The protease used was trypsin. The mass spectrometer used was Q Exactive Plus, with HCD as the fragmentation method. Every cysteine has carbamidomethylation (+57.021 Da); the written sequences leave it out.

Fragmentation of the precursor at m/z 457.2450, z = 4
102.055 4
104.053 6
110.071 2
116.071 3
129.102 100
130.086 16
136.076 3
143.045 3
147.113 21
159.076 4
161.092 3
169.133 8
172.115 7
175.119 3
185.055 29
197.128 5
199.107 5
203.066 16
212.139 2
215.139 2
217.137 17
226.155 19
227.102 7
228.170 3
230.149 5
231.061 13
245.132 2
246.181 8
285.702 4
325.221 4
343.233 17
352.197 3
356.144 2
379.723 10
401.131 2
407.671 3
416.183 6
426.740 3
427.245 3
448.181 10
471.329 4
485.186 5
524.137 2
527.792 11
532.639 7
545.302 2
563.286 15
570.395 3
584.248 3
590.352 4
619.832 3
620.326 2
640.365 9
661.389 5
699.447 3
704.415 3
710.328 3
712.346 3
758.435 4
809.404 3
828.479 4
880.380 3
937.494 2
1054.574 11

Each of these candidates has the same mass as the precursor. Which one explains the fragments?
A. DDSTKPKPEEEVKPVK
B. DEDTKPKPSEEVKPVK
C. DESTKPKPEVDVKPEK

Best fit: A
The b and y ion matches total 15 for A, 8 for B and 1 for C.

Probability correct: 99%
Peak identities: 147.113 [y1], 246.181 [y2], 343.233 [y3], 471.329 [y4], 570.395 [y5], 285.702 [y5^2+], 828.479 [y7], 1054.574 [y9], 527.792 [y9^2+], 352.197 [y9^3+], 640.365 [y11^2+], 427.245 [y11^3+], 704.415 [y12^2+], 532.639 [y14^3+], 231.061 [b2], 129.102 [y1-H2O], 130.086 [y1-NH3], 228.170 [y2-H2O], 325.221 [y3-H2O], 401.131 [b4-H2O], 203.066 [a2], 356.144 [internal PEE], 485.186 [internal PEEE], 712.346 [internal PEEEVK], 102.055 [E immonium]